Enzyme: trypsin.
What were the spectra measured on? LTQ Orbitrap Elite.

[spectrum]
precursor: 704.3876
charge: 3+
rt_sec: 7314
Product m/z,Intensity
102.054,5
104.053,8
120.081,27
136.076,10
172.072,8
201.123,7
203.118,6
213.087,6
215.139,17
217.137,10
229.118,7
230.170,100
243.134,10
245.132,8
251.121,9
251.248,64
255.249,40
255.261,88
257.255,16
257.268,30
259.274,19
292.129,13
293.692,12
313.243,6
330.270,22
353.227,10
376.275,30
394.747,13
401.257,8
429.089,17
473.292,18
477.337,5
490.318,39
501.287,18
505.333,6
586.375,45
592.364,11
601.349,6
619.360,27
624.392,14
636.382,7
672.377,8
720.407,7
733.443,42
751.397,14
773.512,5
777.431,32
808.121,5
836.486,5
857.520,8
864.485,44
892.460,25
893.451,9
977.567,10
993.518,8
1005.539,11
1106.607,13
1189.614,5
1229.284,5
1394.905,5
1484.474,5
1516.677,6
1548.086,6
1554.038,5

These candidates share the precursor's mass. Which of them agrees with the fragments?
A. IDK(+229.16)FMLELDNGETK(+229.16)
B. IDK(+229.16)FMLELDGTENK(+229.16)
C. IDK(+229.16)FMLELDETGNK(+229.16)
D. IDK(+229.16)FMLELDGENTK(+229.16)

Best fit: B
A count of matched b and y ions gives 11 for A, 14 for B, 12 for C and 12 for D.

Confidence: 0.99
What each peak is:
| m/z | ion |
|---|---|
| 102.054 | imm. E |
| 104.053 | imm. M |
| 120.081 | imm. F |
| 201.123 | a2 |
| 229.118 | b2 |
| 230.170 | whole tag |
| 293.692 | b3++ |
| 376.275 | y1 |
| 473.292 | y2-NH3 |
| 490.318 | y2 |
| 586.375 | b3 |
| 601.349 | y3-H2O |
| 619.360 | y3 |
| 720.407 | y4 |
| 733.443 | b4 |
| 751.397 | internal DK(+229.16)FM |
| 777.431 | y5 |
| 836.486 | a5 |
| 864.485 | b5 |
| 892.460 | y6 |
| 977.567 | b6 |
| 1005.539 | y7 |
| 1106.607 | b7 |